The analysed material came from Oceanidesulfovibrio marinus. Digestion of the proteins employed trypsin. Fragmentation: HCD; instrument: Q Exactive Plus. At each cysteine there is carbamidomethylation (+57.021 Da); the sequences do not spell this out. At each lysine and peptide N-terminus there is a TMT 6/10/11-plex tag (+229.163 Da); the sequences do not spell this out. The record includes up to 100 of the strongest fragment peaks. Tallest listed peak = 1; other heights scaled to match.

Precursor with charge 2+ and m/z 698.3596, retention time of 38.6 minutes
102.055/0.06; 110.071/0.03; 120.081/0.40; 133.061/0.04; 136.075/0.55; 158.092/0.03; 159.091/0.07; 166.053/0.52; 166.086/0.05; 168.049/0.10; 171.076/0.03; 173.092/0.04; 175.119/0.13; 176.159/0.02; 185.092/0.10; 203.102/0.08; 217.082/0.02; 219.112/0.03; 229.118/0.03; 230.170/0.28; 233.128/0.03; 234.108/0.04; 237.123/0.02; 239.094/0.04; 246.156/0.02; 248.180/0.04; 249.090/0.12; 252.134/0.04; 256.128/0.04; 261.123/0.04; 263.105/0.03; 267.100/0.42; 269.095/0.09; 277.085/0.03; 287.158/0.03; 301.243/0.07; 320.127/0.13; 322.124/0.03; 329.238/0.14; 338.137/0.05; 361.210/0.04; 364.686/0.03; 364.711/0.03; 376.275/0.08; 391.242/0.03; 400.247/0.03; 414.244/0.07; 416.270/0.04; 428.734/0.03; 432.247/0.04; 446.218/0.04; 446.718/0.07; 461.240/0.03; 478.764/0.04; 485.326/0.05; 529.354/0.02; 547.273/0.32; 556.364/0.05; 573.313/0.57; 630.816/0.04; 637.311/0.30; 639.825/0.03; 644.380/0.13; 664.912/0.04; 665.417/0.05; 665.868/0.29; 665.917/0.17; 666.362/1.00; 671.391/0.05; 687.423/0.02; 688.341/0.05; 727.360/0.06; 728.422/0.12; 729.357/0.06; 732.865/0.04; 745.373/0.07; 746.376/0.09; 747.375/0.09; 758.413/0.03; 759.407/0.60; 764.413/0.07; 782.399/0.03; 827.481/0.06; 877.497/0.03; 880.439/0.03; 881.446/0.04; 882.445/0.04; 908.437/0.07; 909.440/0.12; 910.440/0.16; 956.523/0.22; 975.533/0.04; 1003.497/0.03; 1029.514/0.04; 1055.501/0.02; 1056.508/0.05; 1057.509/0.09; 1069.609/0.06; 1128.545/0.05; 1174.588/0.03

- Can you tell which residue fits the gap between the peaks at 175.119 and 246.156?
  For a gap of 71.037, the match is alanine (A), with residue mass 71.037.

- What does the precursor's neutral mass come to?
  Neutral mass: 1394.705 Da; formula: (m/z − 1.00728) × 2.

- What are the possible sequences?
  VSLDDPFM(ox)AR [firm]

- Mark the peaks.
  m/z 175.119: y1+
m/z 246.156: y2+
m/z 637.311: y5+
m/z 329.238: b1+
m/z 416.270: b2+
m/z 529.354: b3+
m/z 644.380: b4+
m/z 759.407: b5+
m/z 158.092: y1-NH3+
m/z 573.313: y5-CH4SO+
m/z 688.341: y6-CH4SO+
m/z 301.243: a1+
m/z 666.362: prec-CH4SO++
m/z 120.081: F immonium
m/z 230.170: cleaved tag

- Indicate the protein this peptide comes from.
  Motility protein A (DQK91_02095, A0A6P1ZLR4), residues 98 to 107.